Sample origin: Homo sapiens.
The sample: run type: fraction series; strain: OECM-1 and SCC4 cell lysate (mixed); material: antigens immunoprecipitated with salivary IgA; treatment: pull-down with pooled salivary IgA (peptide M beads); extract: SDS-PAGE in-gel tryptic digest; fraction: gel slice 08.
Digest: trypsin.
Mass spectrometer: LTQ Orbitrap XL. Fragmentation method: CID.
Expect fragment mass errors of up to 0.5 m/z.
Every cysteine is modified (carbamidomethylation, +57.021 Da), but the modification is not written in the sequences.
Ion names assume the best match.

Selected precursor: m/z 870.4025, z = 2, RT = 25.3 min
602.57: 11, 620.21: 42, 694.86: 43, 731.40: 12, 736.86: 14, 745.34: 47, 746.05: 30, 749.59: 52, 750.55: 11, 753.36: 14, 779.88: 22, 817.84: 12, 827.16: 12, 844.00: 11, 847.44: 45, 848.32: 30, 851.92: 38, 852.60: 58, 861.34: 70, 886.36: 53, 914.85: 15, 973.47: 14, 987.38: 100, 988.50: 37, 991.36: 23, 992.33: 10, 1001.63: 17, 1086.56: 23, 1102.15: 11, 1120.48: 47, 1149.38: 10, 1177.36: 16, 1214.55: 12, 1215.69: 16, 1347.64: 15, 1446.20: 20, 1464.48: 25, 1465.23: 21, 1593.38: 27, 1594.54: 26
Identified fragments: y6+ = 620.21, y7+ = 749.59, y8+ = 886.36, y9+ = 987.38, y10+ = 1086.56, y13++ = 745.34, y14++ = 827.16, b6+ = 753.36, b8+ = 991.36, b9+ = 1120.48, b10+ = 1177.36, b13+ = 1464.48, b14+ = 1593.38, y14-H2O++ = 817.84, b8-H2O+ = 973.47, b12-H2O+ = 1347.64, a10+ = 1149.38, precursor-H2O++ = 861.34, y7+ iso1 = 750.55, y9+ iso1 = 988.50, b8+ iso1 = 992.33, b14+ iso1 = 1594.54
Possible peptides:
  SYSCRVTHEGSTVEK	99%
Mods: only the fixed ones | Elemental formula: C71H114N22O27S | Monoisotopic mass: 1738.7944 Da | Matched intensity: 62% | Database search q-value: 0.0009 | From protein: Immunoglobulin lambda constant 7 (IGLC7, A0M8Q6) | Location: 84-98